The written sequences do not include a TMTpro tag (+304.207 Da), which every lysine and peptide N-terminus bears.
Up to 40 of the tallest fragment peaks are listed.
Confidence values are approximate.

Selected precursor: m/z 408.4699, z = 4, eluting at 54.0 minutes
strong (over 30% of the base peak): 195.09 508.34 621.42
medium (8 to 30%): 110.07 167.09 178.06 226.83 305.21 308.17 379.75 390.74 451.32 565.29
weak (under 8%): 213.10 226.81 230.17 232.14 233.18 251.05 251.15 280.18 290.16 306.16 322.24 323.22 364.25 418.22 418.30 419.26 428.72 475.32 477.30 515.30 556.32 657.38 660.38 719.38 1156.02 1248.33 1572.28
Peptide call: NHYHPIFWGR, fairly high
Modified residues: only the fixed ones; Calculated monoisotopic mass: 1629.8489 Da; Cleavages seen: 7 of 9; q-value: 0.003; Source protein: Methyltransferase domain-containing protein (Bd3584, Q6MHG2); Organism: Bdellovibrio bacteriovorus; Precursor neutral mass: 1629.850 Da; Order taken from the database: P5-I6, G9-R10
Explained peaks: 110.07: imm. H, 232.14: y2, 305.21: whole tag, 418.22: y3, 419.26: b1, 428.72: b4^2+, 556.32: b2, 565.29: y4, 719.38: b3

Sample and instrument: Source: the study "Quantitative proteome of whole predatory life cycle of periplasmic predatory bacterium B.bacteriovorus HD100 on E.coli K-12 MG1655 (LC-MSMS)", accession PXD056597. Organism: Bdellovibrio bacteriovorus HD100. Conditions of this sample: strain: HD100 and K-12 MG1655; material: cell pellet; genotype: wild type; medium: Ca/HEPES buffer. The protease here was trypsin. MS used: Orbitrap Fusion Lumos.